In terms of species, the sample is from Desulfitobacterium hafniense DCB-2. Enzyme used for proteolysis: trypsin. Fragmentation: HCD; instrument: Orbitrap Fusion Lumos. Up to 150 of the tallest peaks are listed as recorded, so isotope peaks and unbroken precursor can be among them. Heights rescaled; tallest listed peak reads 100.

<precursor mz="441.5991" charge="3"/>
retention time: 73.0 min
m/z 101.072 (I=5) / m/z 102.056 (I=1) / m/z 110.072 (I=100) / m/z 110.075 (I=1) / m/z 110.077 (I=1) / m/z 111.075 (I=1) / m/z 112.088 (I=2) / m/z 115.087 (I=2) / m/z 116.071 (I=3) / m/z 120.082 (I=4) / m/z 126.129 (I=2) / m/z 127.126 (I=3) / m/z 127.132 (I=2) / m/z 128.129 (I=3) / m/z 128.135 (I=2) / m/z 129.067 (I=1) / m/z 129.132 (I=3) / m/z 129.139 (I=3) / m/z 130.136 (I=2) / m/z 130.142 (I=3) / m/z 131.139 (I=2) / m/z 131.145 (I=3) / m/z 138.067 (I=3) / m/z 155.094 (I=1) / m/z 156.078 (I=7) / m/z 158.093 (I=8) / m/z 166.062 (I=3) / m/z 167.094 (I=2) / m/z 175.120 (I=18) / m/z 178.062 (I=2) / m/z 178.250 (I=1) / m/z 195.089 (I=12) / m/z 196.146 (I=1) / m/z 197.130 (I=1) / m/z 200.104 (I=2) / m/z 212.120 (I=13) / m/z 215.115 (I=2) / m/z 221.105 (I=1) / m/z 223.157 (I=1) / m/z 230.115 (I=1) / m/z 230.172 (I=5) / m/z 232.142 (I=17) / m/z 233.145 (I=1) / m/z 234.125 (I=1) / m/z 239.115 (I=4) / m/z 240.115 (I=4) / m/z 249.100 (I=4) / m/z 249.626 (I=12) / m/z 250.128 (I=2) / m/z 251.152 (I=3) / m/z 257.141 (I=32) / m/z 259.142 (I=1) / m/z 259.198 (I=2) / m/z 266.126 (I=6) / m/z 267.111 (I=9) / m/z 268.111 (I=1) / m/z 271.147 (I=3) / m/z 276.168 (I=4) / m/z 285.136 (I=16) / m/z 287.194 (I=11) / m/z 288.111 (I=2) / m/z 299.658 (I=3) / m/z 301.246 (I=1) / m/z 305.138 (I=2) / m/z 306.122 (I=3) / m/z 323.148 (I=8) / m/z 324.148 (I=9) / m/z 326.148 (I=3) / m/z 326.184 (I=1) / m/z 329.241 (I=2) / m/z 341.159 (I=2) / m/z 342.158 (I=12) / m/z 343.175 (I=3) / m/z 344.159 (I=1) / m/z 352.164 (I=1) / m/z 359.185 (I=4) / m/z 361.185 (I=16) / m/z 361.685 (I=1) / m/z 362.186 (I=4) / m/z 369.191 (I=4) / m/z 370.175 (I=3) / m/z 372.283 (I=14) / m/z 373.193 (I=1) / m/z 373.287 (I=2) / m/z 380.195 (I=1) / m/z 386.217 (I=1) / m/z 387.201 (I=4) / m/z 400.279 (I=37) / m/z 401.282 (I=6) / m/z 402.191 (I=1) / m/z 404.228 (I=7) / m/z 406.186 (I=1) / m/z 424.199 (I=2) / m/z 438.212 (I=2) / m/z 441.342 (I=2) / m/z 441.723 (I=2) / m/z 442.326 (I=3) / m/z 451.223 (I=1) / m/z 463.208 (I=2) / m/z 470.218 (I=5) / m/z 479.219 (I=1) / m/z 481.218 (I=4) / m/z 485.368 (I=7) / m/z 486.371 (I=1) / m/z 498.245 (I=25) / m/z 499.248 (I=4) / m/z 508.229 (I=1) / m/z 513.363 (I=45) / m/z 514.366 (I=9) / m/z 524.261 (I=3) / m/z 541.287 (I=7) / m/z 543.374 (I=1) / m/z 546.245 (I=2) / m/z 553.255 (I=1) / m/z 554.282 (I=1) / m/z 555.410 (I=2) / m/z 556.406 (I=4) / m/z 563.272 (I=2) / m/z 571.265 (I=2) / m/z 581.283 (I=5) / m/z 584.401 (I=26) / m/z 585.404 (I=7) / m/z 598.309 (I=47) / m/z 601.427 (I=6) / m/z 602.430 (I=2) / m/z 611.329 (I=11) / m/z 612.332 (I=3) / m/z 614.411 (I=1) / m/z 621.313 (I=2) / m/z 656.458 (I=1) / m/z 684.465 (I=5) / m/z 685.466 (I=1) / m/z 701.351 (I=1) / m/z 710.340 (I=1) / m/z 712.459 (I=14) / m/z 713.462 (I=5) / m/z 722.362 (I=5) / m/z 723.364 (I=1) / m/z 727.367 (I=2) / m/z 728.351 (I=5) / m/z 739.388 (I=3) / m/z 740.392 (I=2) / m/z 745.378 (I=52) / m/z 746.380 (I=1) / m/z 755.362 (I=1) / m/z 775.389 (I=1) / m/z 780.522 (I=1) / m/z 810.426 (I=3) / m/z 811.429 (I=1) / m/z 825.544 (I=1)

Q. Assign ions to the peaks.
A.
- 175.12: y_1 +R
- 232.14: y_2 +G
- 361.19: y_3 +E
- 498.25: y_4 +H
- 249.63: y_4(2+)
- 611.33: y_5 +I
- 739.39: y_6 +Q
- 810.43: y_7 +A
- 287.19: b_1 +(tmt)-G
- 400.28: b_2 +L
- 513.36: b_3 +L
- 584.40: b_4 +A
- 712.46: b_5 +Q
- 825.54: b_6 +I
- 158.09: y_1-NH3
- 215.12: y_2-NH3
- 343.18: y_3-H2O
- 344.16: y_3-NH3
- 481.22: y_4-NH3
- 722.36: y_6-NH3
- 259.20: a_1
- 372.28: a_2
- 485.37: a_3
- 556.41: a_4
- 684.47: a_5
- 200.10: int. AQ
- 223.16: int. IH-CO
- 239.12: int. HE-CO
- 249.10: int. HE-H2O
- 251.15: int. IH
- 267.11: int. HE
- 362.19: int. IHE-H2O
- 380.20: int. IHE
- 101.07: immonium Q
- 102.06: immonium E
- 110.07: immonium H
- 112.09: immonium R-NH3
- 230.17: cleaved tag
- 126.13: tag reporter
- 127.13: tag reporter
- 127.13: tag reporter
- 128.13: tag reporter
- 128.14: tag reporter
- 129.13: tag reporter
- 129.14: tag reporter
- 130.14: tag reporter
- 130.14: tag reporter
- 131.14: tag reporter
- 131.15: tag reporter
- 111.08: immonium H M+1
- 233.15: y_2 M+1
- 250.13: y_4(2+) M+1
- 373.29: a_2 M+1
- 401.28: b_2 M+1
- 486.37: a_3 M+1
- 499.25: y_4 M+1
- 514.37: b_3 M+1
- 585.40: b_4 M+1
- 612.33: y_5 M+1
- 685.47: a_5 M+1
- 713.46: b_5 M+1
- 723.36: y_6-NH3 M+1
- 740.39: y_6 M+1
- 811.43: y_7 M+1

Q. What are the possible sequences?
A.
#1 (tmt)-GLLAQIHEGR (confident, 99%)

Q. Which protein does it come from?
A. DNA polymerase I (polA, B8FU82), residues 586 to 595.

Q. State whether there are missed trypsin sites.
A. Missed cleavages: none.